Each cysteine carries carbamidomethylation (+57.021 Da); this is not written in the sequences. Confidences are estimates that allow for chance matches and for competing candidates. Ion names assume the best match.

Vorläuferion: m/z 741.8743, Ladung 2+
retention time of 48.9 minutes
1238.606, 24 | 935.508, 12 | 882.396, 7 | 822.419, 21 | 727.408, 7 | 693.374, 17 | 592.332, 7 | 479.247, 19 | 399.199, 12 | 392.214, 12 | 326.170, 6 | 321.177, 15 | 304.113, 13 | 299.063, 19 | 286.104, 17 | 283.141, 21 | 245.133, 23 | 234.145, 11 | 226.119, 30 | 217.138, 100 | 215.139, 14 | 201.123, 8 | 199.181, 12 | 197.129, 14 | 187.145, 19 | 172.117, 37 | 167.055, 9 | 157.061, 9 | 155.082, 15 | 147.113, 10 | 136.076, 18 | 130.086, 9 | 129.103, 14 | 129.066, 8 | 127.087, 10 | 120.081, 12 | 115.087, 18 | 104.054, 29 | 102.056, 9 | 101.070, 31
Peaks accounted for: 147.113 -> y1 | 234.145 -> y2 | 321.177 -> y3 | 392.214 -> y4 | 479.247 -> y5 | 592.332 -> y6 | 693.374 -> y7 | 822.419 -> y8 | 935.508 -> y9 | 1238.606 -> y12 | 245.133 -> b2 | 129.103 -> y1-H2O | 130.086 -> y1-NH3 | 217.138 -> a2 | 187.145 -> TL-CO internal | 197.129 -> TL-H2O internal | 201.123 -> LS internal | 215.139 -> TL internal | 286.104 -> SSE-H2O internal | 304.113 -> SSE internal | 102.056 -> immonium E | 104.054 -> immonium M
Interpretation: MLSSEIETLSASSK, probability 99%
Modified residues: none
Explained intensity: 60%
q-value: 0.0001
Protein match: Methyl-accepting chemotaxis protein (HMPREF9195_00557, A0AA87TFQ9)
Observed mass: 1481.734 Da
Residues whose order the peaks leave open: M1-L2, S3-E5

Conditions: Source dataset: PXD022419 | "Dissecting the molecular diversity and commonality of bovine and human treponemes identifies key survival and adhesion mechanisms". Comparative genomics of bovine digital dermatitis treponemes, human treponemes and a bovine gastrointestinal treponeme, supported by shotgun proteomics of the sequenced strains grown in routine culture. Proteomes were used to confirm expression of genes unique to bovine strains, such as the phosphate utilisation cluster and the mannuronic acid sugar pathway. Experimental condition: organism: Treponema sp. T19; material: cell pellet. The digestion used trypsin. MS instrument: Q Exactive.